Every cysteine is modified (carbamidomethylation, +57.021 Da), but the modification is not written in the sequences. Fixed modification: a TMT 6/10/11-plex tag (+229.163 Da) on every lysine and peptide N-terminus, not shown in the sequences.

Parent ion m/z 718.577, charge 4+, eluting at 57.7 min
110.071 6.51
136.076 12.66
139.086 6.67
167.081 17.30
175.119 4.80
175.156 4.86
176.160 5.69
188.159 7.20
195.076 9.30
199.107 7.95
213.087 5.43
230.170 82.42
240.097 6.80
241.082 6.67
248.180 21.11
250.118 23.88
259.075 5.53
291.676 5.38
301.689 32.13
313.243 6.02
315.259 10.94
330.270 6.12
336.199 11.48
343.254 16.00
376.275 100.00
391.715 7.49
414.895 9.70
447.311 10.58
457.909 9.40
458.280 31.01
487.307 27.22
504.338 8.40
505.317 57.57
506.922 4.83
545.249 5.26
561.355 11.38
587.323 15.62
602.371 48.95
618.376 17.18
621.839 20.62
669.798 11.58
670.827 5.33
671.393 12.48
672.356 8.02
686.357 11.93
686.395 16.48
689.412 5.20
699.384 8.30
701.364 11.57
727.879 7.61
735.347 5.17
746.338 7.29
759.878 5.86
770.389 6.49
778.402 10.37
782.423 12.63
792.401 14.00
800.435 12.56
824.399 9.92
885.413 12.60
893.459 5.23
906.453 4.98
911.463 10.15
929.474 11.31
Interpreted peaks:
- cleaved tag, 230.170
- y3++, 301.689
- a1, 315.259
- y4-H3PO4++, 336.199
- b1, 343.254
- y1, 376.275
- b2, 458.280
- y2-H2O, 487.307
- y2, 505.317
- b3, 587.323
- y3, 602.371
- b7-H3PO4++, 621.839
- b7++, 670.827
- y4-H3PO4, 671.393
- b8-H3PO4++, 686.357
- b4, 701.364
- b8++, 735.347
- b9-H3PO4++, 759.878
- b5-H3PO4, 770.389
- y5-H3PO4, 800.435
- b10-H3PO4++, 824.399
- b6-H3PO4, 885.413
- y6-H3PO4, 929.474
Best candidate: IDENS(ph)DKEM(ox)EVEES(ph)PEK (prob. 99%)
Chemical formula: C105[13C]12H192N23[15N]3O50P2S
Theoretical neutral mass: 2870.2790 Da
Cleavages seen: 9 of 16
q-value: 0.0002
Neutral mass: 2870.279 Da
Residues the ladder does not order: S5-K7, M9-S14

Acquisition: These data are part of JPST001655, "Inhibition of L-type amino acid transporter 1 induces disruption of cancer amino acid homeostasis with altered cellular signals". Sample organism: Homo sapiens. Sample conditions: material: biliary tract cancer cells; strain: KKU-100; time: 30 min; extract: Fe(III)-IMAC phosphopeptide enrichment. Protease for the digest: trypsin. The instrument used was Q Exactive.